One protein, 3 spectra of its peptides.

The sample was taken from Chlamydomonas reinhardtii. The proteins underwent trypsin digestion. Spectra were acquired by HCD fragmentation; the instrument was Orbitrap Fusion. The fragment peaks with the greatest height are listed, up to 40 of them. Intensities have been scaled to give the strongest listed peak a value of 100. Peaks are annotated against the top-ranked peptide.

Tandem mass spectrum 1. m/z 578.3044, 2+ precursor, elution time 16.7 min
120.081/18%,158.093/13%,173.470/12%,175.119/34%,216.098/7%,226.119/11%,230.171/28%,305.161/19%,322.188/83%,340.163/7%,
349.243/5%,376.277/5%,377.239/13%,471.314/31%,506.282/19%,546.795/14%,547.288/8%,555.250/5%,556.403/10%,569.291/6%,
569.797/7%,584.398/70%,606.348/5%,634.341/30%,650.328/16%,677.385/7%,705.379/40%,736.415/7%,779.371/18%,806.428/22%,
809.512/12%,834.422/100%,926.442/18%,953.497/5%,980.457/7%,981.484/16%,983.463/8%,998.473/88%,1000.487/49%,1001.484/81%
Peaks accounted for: 175.119 is y1 +R, 322.188 is y2 +F, 650.328 is y5 +QAE, 779.371 is y6 +E, 377.239 is b1 +(+229.16)-F, 506.282 is b2 +E, 634.341 is b3 +Q, 705.379 is b4 +A, 834.422 is b5 +E, 981.484 is b6 +F, 158.093 is y1-NH3, 305.161 is y2-NH3, 349.243 is a1, 606.348 is a3, 677.385 is a4, 806.428 is a5, 953.497 is a6, 569.797 is precursor-NH3++, 120.081 is imm F, 230.171 is intact tag
Proposed peptides:
#1 (+229.16)-FEQAEFR, near certain

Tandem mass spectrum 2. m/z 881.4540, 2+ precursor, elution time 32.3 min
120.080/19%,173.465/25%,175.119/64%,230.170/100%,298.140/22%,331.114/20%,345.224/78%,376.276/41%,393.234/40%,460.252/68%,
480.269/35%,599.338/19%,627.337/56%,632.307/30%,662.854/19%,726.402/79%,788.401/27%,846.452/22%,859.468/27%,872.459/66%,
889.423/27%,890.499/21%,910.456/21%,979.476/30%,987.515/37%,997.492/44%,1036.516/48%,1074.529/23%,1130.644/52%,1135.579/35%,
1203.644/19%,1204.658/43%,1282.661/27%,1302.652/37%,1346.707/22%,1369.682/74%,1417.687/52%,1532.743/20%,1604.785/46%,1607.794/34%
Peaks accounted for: 175.119 is y1 +R, 345.224 is y3 +VA, 460.252 is y4 +D, 889.423 is y8, 1036.516 is y9 +F, 1135.579 is y10 +V, 1282.661 is y11 +F, 1369.682 is y12 +S, 393.234 is b1 +(+229.16)-Y, 480.269 is b2 +S, 627.337 is b3 +F, 726.402 is b4 +V, 987.515 is b6 +FN, 1074.529 is b7 +S, 1302.652 is b9 +ID, 1417.687 is b10 +D, 599.338 is a3, 872.459 is precursor-H2O++, 120.080 is imm F, 230.170 is intact tag
Proposed peptides:
#1 (+229.16)-YSFVFNSIDDVAR, near certain

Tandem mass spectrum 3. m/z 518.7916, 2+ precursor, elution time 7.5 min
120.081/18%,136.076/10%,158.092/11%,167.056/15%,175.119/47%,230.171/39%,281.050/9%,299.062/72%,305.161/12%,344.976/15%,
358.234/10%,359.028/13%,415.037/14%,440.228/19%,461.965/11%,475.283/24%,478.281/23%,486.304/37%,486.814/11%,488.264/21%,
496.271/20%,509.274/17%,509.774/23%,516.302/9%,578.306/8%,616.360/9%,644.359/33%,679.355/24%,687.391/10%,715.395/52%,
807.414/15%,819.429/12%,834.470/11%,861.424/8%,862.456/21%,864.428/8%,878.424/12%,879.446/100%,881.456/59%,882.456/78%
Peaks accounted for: 175.119 is y1 +R, 578.306 is y5, 679.355 is y6 +T, 358.234 is b1 +(+229.16)-Q, 516.302 is b3 +TG, 644.359 is b4 +Q, 715.395 is b5 +A, 158.092 is y1-NH3, 305.161 is y2-NH3, 616.360 is a4, 120.081 is imm F, 230.171 is intact tag
Proposed peptides:
#1 (+229.16)-QTGQAFR, near certain

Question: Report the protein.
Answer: Fibrocystin-L (CHLRE_10g436800v5, A0A2K3DA82).